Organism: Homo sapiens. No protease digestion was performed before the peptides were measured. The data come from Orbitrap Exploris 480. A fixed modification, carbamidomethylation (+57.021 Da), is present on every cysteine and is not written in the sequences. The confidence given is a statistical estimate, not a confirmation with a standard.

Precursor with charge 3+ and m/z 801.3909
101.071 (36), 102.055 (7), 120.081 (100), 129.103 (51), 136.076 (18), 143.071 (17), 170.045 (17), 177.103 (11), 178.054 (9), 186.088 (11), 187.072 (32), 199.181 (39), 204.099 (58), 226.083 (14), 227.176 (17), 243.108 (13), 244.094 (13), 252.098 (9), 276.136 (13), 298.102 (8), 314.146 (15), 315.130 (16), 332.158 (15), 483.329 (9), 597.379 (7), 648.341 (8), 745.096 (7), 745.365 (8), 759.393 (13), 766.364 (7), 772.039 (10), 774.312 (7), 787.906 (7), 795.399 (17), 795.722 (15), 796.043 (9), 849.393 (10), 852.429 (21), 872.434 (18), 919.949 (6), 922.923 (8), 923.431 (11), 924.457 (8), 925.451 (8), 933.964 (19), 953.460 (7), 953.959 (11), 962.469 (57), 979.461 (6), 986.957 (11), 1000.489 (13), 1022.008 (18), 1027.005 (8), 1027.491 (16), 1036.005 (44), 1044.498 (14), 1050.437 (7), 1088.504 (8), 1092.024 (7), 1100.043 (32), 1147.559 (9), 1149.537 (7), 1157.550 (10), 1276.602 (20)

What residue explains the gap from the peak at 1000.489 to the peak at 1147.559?
Between the peaks lies a gap of 147.070, matching phenylalanine (F), for which the residue mass is 147.068.

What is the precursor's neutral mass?
From (m/z − 1.00728) × 3 we get 2401.151 Da.

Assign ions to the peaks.
120.081 immonium F, 204.099 y2, 962.469 b16^2+, 1036.005 b17^2+, 199.181 a2, 101.071 immonium Q, 1100.043 b18^2+, 187.072 y2-NH3, 852.429 b14^2+, 1276.602 b10, 933.964 b15^2+, 136.076 immonium Y, 872.434 b7, 227.176 b2, 315.130 y3-NH3, 1027.491 b17-NH3^2+, 314.146 y3-H2O, 332.158 y3, 795.722 p-NH3^3+, 276.136 internal QF, 244.094 internal DQ, 759.393 b12^2+, 1000.489 b8, 243.108 internal QN, 186.088 y2-H2O, 953.959 b16-NH3^2+, 1147.559 b9, 483.329 b4, 925.451 b15-NH3^2+, 1027.005 b17-H2O^2+, 1088.504 y18^2+, 787.906 b13^2+, 102.055 immonium E, 597.379 b5, 953.460 b16-H2O^2+

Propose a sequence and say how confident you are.
LIKQNCDQFEKLGEYGFQNA (99%)

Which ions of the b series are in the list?
b2, b4, b5, b7, b8, b9, b10, b12, b13, b14, b15, b16, b17 and b18.